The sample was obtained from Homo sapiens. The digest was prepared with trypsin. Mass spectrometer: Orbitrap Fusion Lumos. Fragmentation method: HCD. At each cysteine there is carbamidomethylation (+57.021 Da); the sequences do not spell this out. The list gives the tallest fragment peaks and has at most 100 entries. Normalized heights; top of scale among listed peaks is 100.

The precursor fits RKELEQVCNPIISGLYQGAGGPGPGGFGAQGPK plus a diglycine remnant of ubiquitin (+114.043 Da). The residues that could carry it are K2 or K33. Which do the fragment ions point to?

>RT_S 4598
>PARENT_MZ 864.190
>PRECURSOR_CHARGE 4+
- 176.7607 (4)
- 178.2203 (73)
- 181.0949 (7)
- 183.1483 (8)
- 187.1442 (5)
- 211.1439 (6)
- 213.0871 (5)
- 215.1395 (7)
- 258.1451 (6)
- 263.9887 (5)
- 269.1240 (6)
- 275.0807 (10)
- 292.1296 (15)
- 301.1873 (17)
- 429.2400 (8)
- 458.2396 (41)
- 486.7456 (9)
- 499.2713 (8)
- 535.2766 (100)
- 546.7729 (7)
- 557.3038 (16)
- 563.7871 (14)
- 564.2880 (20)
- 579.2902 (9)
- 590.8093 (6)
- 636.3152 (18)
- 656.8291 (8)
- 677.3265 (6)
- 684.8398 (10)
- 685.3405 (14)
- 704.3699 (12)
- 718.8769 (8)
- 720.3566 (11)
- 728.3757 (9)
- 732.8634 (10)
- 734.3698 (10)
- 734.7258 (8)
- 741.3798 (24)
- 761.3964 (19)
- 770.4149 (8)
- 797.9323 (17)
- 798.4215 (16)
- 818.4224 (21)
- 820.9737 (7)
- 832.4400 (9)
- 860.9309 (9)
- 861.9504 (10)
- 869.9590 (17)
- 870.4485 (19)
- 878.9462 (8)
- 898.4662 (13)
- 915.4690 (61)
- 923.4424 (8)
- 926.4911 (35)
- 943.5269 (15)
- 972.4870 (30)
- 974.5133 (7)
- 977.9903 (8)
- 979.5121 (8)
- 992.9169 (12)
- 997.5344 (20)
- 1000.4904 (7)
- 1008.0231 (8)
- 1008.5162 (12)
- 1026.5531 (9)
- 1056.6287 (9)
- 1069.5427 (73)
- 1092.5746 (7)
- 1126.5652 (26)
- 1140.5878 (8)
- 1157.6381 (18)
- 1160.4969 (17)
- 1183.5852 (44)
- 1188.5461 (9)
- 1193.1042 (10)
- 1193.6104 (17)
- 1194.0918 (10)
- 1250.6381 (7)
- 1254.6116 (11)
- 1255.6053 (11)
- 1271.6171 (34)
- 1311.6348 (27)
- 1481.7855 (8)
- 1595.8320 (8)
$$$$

For y(12)++ at 535.2766, y(10) at 915.4690 and y(12) at 1069.5427, K2 gives a match and placement on K33 gives none. The modification is assigned to K2: RK(+114.04)ELEQVCNPIISGLYQGAGGPGPGGFGAQGPK.

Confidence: 0.99
Peaks accounted for: y(3) = 301.1873, y(4) = 429.2400, y(6) = 557.3038, y(7) = 704.3699, y(8) = 761.3964, y(9) = 818.4224, y(10) = 915.4690, y(10)++ = 458.2396, y(11) = 972.4870, y(11)++ = 486.7456, y(12) = 1069.5427, y(12)++ = 535.2766, y(13) = 1126.5652, y(13)++ = 563.7871, y(14) = 1183.5852, y(15) = 1254.6116, y(16) = 1311.6348, y(17)++ = 720.3566, b(5) = 770.4149, b(6) = 898.4662, b(7) = 997.5344, b(7)++ = 499.2713, b(8)++ = 579.2902, b(9) = 1271.6171, b(9)++ = 636.3152, b(10)++ = 684.8398, b(11)++ = 741.3798, b(12)++ = 797.9323, b(14)++ = 869.9590, b(15)++ = 926.4911, b(16)++ = 1008.0231, b(21)++ = 1193.1042, y(22)-H2O++ = 977.9903, y(25)-NH3++ = 1140.5878, b(11)-NH3++ = 732.8634, b(13)-H2O++ = 832.4400, b(14)-H2O++ = 860.9309, PI-CO internal = 183.1483, PI internal = 211.1439, ISG internal = 258.1451, GGPG internal = 269.1240, CN internal = 275.0807, YQ internal = 292.1296, y(13)++ isotope = 564.2880, b(10)++ isotope = 685.3405, b(16)++ isotope = 1008.5162, b(21)++ isotope = 1193.6104, y(15) isotope = 1255.6053